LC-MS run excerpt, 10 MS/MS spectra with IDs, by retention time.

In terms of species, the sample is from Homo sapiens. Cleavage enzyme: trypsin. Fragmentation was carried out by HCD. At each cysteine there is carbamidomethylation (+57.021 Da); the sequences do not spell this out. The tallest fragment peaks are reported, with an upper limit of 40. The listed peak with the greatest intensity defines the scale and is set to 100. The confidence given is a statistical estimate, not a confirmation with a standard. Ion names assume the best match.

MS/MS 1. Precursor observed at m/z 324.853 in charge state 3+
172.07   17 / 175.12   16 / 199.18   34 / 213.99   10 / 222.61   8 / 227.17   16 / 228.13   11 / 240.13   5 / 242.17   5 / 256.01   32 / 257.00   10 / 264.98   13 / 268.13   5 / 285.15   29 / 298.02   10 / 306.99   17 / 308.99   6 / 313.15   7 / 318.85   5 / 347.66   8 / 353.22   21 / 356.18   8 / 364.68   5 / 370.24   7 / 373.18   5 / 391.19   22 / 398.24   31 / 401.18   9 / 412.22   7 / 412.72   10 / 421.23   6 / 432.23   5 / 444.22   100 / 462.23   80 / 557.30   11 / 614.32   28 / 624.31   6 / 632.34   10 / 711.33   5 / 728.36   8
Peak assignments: 172.07 int. NG, 175.12 y1, 199.18 a2, 222.61 y4-H2O^2+, 227.17 b2, 228.13 int. LN, 285.15 int. LNG, 318.85 parent-H2O^3+, 364.68 y7-H2O^2+, 370.24 a4, 373.18 y3-H2O, 391.19 y3, 398.24 b4, 421.23 y8-H2O^2+, 444.22 y4-H2O, 462.23 y4, 557.30 y5-H2O, 614.32 y6-H2O, 632.34 y6, 728.36 y7-H2O
Possible sequences:
1) ILNGLASER | very high
Modified residues: none
Formula: C41H73N13O14
Order taken from the database: S7-E8

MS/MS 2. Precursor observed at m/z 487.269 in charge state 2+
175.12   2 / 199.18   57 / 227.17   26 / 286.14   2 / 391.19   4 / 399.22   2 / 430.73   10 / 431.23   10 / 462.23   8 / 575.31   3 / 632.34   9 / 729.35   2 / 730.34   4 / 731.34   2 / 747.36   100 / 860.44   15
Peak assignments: 175.12 y1, 199.18 a2, 227.17 b2, 286.14 int. LN[Deamidated]G, 391.19 y3, 399.22 b4, 430.73 y8^2+, 431.23 y8^2+ isotope, 462.23 y4, 575.31 y5, 632.34 y6, 729.35 y7-H2O, 747.36 y7, 860.44 y8
Possible sequences:
1) ILN[Deamidated]GLASER | very high
Modified residues: deamidation on N3
Formula: C41H72N12O15
Order taken from the database: S7-E8

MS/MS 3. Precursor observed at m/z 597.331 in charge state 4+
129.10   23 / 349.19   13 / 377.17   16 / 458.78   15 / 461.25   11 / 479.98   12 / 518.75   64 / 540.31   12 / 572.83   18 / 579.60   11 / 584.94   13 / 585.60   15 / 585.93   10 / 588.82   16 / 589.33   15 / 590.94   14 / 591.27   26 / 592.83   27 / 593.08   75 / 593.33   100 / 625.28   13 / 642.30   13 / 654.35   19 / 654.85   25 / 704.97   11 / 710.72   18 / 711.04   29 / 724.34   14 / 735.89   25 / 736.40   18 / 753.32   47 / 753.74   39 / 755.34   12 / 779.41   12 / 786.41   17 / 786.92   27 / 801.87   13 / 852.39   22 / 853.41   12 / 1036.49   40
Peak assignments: 129.10 b2^2+, 458.78 b8^2+, 461.25 y4, 540.31 b9^2+, 572.83 y10^2+, 589.33 y5, 592.83 parent-H2O^4+, 593.08 parent-NH3^4+, 593.33 parent-NH3^4+ isotope, 654.35 y11^2+, 654.85 y11^2+ isotope, 710.72 y18^3+, 735.89 y12^2+, 786.41 y13^2+, 786.92 y13^2+ isotope
Possible sequences:
1) KKTEKSLTYYTNLQVKTGQR | high
Modified residues: none
Formula: C105H176N30O33
Order taken from the database: T3-L7, T11-V15, T17-R20

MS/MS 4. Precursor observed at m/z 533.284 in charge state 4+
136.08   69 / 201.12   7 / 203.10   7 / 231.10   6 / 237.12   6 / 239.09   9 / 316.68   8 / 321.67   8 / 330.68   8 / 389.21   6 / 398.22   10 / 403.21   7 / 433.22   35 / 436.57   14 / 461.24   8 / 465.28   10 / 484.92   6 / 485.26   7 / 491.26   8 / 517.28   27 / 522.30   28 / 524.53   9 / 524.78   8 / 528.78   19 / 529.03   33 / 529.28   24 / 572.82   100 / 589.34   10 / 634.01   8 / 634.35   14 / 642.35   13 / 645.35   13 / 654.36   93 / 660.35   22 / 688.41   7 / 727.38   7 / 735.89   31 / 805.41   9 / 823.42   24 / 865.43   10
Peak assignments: 136.08 imm Y, 201.12 int. SL, 203.10 a2, 231.10 b2, 321.67 b6-H2O^2+, 330.68 b6^2+, 403.21 b7-H2O^2+, 436.57 y11^3+, 461.24 y4, 465.28 y8^2+, 522.30 y9^2+, 528.78 parent-H2O^4+, 529.03 parent-NH3^4+, 529.28 parent-NH3^4+ isotope, 572.82 y10^2+, 589.34 y5, 634.01 y16^3+, 634.35 y16^3+ isotope, 642.35 b6-H2O, 645.35 y11-H2O^2+, 654.36 y11^2+, 660.35 b6, 688.41 y6, 727.38 y12-NH3^2+, 735.89 y12^2+, 805.41 b7-H2O, 823.42 b7
Possible sequences:
1) TEKSLTYYTNLQVKTGQR | very high
Modified residues: none
Formula: C93H152N26O31
Order taken from the database: T1-E2, K3-T6, L11-Q12, T15-R18

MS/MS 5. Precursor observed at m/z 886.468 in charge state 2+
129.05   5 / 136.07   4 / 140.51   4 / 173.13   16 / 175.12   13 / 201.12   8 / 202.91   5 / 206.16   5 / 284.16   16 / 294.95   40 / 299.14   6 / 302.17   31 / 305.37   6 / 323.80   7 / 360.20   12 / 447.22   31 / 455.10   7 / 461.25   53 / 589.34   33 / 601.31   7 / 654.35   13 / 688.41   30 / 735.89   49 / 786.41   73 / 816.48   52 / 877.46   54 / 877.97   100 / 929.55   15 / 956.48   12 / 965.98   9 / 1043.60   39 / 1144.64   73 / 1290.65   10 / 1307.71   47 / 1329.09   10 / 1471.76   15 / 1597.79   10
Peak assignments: 136.07 imm Y, 173.13 a2, 175.12 y1, 201.12 b2, 284.16 b3-H2O, 302.17 b3, 360.20 y3, 447.22 b4-H2O, 461.25 y4, 589.34 y5, 654.35 y11^2+, 688.41 y6, 735.89 y12^2+, 786.41 y13^2+, 816.48 y7, 877.46 parent-H2O^2+, 877.97 parent-NH3^2+, 929.55 y8, 956.48 b8, 1043.60 y9, 1144.64 y10, 1307.71 y11
Possible sequences:
1) SLTYYTNLQVKTGQR | very high
Modified residues: none
Formula: C78H126N22O25
Order taken from the database: S1-L2, G13-Q14

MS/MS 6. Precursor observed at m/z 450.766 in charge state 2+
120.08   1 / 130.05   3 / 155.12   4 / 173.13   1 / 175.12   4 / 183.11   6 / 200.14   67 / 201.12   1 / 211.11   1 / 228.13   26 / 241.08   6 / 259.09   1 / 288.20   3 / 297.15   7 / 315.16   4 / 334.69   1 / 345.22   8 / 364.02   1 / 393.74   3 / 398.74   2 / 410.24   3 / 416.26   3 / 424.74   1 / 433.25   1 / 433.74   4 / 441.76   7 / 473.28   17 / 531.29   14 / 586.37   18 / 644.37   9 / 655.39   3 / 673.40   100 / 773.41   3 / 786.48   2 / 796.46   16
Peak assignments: 173.13 int. LS-CO, 175.12 y1, 183.11 int. LS-H2O, 200.14 a2, 201.12 int. LS, 211.11 b2-NH3, 228.13 b2, 288.20 y2, 297.15 b3-H2O, 315.16 b3, 345.22 y3, 393.74 y7^2+, 410.24 b4-H2O, 441.76 parent-H2O^2+, 473.28 y4, 586.37 y5, 655.39 y6-H2O, 673.40 y6, 786.48 y7
Possible sequences:
1) NLSIQGLR | very high
Modified residues: none
Formula: C38H69N13O12
Order taken from the database: none

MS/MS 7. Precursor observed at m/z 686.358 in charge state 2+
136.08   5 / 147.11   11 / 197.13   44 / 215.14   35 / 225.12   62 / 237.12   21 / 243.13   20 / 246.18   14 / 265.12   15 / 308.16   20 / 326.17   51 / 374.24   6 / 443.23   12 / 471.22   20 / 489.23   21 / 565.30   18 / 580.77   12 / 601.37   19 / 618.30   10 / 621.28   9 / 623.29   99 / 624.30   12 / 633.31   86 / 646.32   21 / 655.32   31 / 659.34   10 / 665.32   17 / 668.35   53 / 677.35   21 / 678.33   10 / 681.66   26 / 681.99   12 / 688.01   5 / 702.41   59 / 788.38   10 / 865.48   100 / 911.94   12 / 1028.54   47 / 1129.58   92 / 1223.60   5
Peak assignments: 136.08 imm Y, 147.11 y1, 215.14 a2, 225.12 b2-H2O, 237.12 int. TY-CO, 243.13 b2, 246.18 y2, 265.12 int. TY, 326.17 b3-H2O, 374.24 y3, 489.23 b4-H2O, 565.30 y9^2+, 601.37 y5, 702.41 y6, 865.48 y7, 1028.54 y8, 1129.58 y9
Possible sequences:
1) [Acetyl]-SLTYYTNLQVK | very high
Modified residues: acetylation on the N-terminus
Formula: C63H98N14O20
Order taken from the database: S1-L2, N7-L8

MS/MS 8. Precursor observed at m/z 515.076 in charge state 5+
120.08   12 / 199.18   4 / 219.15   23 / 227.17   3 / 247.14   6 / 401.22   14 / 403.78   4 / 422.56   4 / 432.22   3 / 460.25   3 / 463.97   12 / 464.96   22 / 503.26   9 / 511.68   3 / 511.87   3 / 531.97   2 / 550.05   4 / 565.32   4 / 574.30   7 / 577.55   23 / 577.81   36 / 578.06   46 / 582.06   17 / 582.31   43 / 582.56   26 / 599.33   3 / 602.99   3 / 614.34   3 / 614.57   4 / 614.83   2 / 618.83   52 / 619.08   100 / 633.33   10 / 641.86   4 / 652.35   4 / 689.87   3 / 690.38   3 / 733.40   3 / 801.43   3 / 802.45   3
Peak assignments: 120.08 imm F, 219.15 a2, 247.14 b2, 422.56 y11^3+, 432.22 y3, 460.25 y12^3+, 503.26 y4, 511.68 parent-NH3^5+, 574.30 y5, 602.99 y16^3+, 633.33 y11^2+, 689.87 y12^2+, 690.38 b18^3+
Possible sequences:
1) VFQDKFDVTLLHTKPEVAAQER | high
Modified residues: none
Formula: C116H183N31O35
Order taken from the database: V1-F2, Q3-F6, D7-L10, H12-V17, Q20-R22

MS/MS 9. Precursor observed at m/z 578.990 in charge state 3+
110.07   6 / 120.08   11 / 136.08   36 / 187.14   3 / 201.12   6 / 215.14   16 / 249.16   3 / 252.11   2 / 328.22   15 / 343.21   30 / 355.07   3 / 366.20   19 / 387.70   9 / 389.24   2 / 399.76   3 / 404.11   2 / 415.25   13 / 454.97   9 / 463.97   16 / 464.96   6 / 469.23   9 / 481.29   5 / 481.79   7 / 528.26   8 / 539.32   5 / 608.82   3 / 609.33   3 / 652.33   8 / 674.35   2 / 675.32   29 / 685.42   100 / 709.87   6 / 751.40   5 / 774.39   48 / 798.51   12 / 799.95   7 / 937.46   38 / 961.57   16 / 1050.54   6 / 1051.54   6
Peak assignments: 110.07 imm H, 120.08 imm F, 136.08 imm Y, 252.11 b2, 343.21 y6^2+, 387.70 b6^2+, 389.24 y3, 399.76 y7^2+, 469.23 b7^2+, 481.29 y8^2+, 528.26 b4, 539.32 int. PAKLE, 675.32 b5, 685.42 y6, 774.39 b6, 798.51 y7, 937.46 b7, 961.57 y8, 1050.54 b8, 1051.54 b8 isotope
Possible sequences:
1) HNLYFVYLPAKLEK | very high
Modified residues: none
Formula: C85H127N19O20
Order taken from the database: H1-N2, L3-Y4, P9-K11, L12-K14

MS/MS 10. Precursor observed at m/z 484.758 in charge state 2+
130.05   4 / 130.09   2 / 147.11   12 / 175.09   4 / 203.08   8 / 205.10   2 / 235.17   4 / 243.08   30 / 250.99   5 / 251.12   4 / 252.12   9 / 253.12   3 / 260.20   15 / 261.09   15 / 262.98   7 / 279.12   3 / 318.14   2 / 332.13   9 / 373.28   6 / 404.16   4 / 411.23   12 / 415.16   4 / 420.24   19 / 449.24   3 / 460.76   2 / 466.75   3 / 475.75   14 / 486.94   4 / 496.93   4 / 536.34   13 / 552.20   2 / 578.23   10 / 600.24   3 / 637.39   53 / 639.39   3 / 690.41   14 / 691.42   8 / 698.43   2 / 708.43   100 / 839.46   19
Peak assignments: 130.05 b1, 130.09 y1-NH3, 147.11 y1, 175.09 int. MA-CO, 203.08 int. MA, 243.08 b2-H2O, 260.20 y2, 261.09 b2, 332.13 b3, 373.28 y3, 411.23 y7-H2O^2+, 415.16 b4-H2O, 420.24 y7^2+, 449.24 int. ATYI, 475.75 parent-H2O^2+, 536.34 y4, 578.23 b5-H2O, 637.39 y5, 690.41 y6-H2O, 708.43 y6, 839.46 y7
Possible sequences:
1) [Acetyl]-SMATYILK | very high
Modified residues: acetylation on the N-terminus
Formula: C44H73N9O13S
Order taken from the database: none